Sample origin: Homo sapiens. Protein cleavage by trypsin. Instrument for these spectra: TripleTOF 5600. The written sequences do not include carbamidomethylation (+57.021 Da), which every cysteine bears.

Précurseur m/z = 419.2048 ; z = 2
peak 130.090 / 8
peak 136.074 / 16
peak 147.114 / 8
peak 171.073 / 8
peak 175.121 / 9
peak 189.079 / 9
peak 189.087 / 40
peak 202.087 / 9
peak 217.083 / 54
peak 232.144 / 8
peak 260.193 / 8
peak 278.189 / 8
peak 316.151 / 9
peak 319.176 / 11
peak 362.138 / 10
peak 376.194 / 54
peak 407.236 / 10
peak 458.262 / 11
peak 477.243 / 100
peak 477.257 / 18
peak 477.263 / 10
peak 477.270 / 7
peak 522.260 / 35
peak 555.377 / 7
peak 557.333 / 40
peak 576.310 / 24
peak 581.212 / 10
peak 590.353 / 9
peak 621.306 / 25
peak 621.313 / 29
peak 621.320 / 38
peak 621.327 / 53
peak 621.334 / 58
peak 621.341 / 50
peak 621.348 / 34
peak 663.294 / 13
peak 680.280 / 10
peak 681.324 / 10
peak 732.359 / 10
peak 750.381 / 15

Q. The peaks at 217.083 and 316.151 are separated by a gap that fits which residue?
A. That is a gap of 99.068, so it matches valine (V) (residue mass 99.068).

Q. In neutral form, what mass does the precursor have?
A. The calculation (m/z − 1.00728) × 2 returns 836.395 Da.

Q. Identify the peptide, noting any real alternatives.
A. SEVDM[Oxidation]LK (confidence 0.99)

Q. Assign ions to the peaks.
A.
m/z 217.08: b2
m/z 621.33: y5
m/z 557.33: y5-CH4SO
m/z 189.09: a2
m/z 522.26: y4
m/z 750.38: y6
m/z 458.26: y4-CH4SO
m/z 732.36: y6-H2O
m/z 362.14: internal-VDM[Oxidation]
m/z 407.24: y3
m/z 316.15: b3
m/z 147.11: y1
m/z 260.19: y2

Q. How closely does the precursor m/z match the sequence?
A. The error is +0.1 ppm, given a calculated m/z of 419.2048.

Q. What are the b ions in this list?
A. b2 and b3.

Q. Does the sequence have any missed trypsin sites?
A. There are none.